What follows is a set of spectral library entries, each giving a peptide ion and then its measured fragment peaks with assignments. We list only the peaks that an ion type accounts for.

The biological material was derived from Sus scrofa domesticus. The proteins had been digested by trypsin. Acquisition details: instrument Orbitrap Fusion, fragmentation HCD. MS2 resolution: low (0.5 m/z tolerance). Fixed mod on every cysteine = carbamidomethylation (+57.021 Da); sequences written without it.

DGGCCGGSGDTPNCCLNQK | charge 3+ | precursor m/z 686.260
138.1 25 = y2++;
147.1 40 = y1+;
173.1 30 = b2+;
212.1 54 = b3-H2O+;
230.1 30 = b3+;
275.2 46 = y2+;
389.2 61 = y3+;
517.4 100 = y8++;
532.1 45 = b5-H2O+;
662.4 57 = y5+;
822.3 68 = y6+;
823.4 24 = y6+ isotope;
936.4 57 = y7+;
1033.5 84 = y8+;
1034.4 46 = y8+ isotope
Est. probability: 99%

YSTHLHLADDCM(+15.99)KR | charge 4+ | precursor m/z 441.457
136.0 100 = immonium Y;
175.0 14 = y1+;
223.1 17 = a2+;
251.1 24 = b2+;
303.2 4 = y2+;
363.1 5 = y5++;
370.2 6 = b6++;
450.1 7 = y3+;
456.4 5 = y7++;
489.3 4 = b4+;
512.6 4 = y8++;
581.4 5 = y9++;
911.4 6 = y7+
Est. probability: 99%

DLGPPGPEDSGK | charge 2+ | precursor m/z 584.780
147.1 5 = y1+;
201.1 56 = a2+;
229.1 16 = b2+;
286.2 9 = b3+;
291.2 15 = y3+;
383.2 7 = b4+;
393.6 11 = y8++;
406.2 10 = y4+;
442.3 56 = y9++;
632.3 19 = y6+;
689.3 30 = y7+;
690.3 9 = y7+ isotope;
786.4 100 = y8+;
787.4 28 = y8+ isotope;
883.5 16 = y9+;
884.5 9 = y9+ isotope;
940.5 23 = y10+;
941.4 10 = y10+ isotope
Est. probability: 99%